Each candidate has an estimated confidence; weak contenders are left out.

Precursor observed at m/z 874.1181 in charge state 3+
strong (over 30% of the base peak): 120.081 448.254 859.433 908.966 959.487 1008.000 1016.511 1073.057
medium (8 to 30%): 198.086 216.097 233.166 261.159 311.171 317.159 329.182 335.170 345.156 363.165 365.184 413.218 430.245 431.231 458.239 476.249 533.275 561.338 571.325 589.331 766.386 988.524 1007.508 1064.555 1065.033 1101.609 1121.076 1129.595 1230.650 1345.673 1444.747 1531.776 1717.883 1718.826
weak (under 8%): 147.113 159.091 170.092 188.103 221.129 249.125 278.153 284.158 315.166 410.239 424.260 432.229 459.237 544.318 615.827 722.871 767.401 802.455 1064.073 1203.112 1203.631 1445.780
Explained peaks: y1 +K = 147.113; y2 +M = 278.153; y3 +S = 365.184; y5 +PA = 533.275; y7 +RL = 802.455; y9 +GE = 988.524; y10 +L = 1101.609; y11 +E = 1230.650; y11^2+ = 615.827; y12 +D = 1345.673; y13 +V = 1444.747; y13^2+ = 722.871; y14 +S = 1531.776; y14^2+ = 766.386; y15^2+ +W = 859.433; y16^2+ +V = 908.966; y17^2+ +T = 959.487; y18^2+ +N = 1016.511; y19^2+ +L = 1073.057; y20^2+ +L = 1129.595; y21^2+ +F = 1203.112; b3 +GGT = 216.097; b4 +F = 363.165; b5 +L = 476.249; b6 +L = 589.331; y6-NH3^2+ = 315.166; y18-H2O^2+ = 1007.508; y18-NH3^2+ = 1008.000; y20-NH3^2+ = 1121.076; b3-H2O = 198.086; b4-H2O = 345.156; b5-H2O = 458.239; b6-H2O = 571.325; a3 = 188.103; a4 = 335.170; a5 = 448.254; a6 = 561.338; internal TF-CO = 221.129; internal FL-CO = 233.166; internal TF = 249.125; internal FL = 261.159; internal LNT-H2O = 311.171; internal LNT = 329.182; imm F = 120.081; imm W = 159.091
ID: GGTFLLNTVWSVDELGERLPASMK
Est. probability: 0.99
Chemical formula: C117H186N30O36S | Mass error: -1.6 ppm | Share of listed intensity explained: 81% | Backbone bonds with an ion: 18 of 23 | From protein: Pyruvate:ferredoxin oxidoreductase (nifJ, A0A4P9C5U9) | Location: 506-529 | Organism: Eubacterium maltosivorans | Observed mass: 2619.332 Da | Order not fixed by the main ion series: G1-T3, G16-E17, R18-L19, P20-A21

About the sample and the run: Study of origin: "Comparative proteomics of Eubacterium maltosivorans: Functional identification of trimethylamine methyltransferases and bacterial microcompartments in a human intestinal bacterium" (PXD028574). Sampled organism(s): Eubacterium maltosivorans. Recorded for this sample: material: cells; medium: basal medium with 2.5 g/L peptone and 2.5 g/L yeast extract; treatment: carnitine; dose: 20 mM; time: late exponential phase. Digestion of the proteins employed trypsin. Mass spectrometer Orbitrap Exploris 480, fragmentation HCD.